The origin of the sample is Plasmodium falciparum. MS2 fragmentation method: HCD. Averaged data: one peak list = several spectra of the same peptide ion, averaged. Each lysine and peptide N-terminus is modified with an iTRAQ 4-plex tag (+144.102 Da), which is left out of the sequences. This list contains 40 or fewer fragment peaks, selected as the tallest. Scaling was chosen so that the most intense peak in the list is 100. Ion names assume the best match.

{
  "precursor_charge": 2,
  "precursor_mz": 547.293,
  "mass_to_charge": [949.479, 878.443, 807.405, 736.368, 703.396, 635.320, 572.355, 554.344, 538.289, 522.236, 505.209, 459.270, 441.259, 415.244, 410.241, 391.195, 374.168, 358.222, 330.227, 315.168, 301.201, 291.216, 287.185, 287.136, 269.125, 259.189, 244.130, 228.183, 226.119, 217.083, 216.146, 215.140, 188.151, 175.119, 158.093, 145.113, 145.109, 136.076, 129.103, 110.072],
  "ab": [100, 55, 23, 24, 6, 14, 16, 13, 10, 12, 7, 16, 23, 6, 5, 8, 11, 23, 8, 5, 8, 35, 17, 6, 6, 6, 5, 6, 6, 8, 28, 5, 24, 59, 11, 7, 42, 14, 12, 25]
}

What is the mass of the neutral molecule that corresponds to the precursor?
1092.571 Da, found by subtracting 1.00728 from the m/z and multiplying the difference by 2.

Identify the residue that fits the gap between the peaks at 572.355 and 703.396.
The peaks are 131.041 apart, matching methionine (M) with residue mass 131.040.

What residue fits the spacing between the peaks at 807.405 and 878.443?
Taking the difference yields 71.038, in agreement with alanine (A), residue mass 71.037.

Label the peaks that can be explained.
175.119 is y1 +R, 391.195 is y3 +SE, 522.236 is y4 +M, 635.320 is y5 +L, 736.368 is y6 +T, 807.405 is y7 +A, 878.443 is y8 +A, 216.146 is b1 +A, 287.185 is b2 +A, 358.222 is b3 +A, 459.270 is b4 +T, 572.355 is b5 +L, 703.396 is b6 +M, 158.093 is y1-NH3, 287.136 is y2-NH3, 374.168 is y3-NH3, 505.209 is y4-NH3, 441.259 is b4-H2O, 554.344 is b5-H2O, 188.151 is a1, 259.189 is a2, 330.227 is a3, 538.289 is prec-H2O²⁺, 215.140 is int(TL), 217.083 is int(SE), 226.119 is int(AAT-H2O), 244.130 is int(AAT), 145.109 is tag ion

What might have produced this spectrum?
#1 AAATLMSER (99%)

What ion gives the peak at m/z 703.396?
The ion observed at m/z 703.396 is b6. It represents the first 6 residues (AAATLM), charge 1+.

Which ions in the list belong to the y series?
y1, y3, y4, y5, y6, y7 and y8.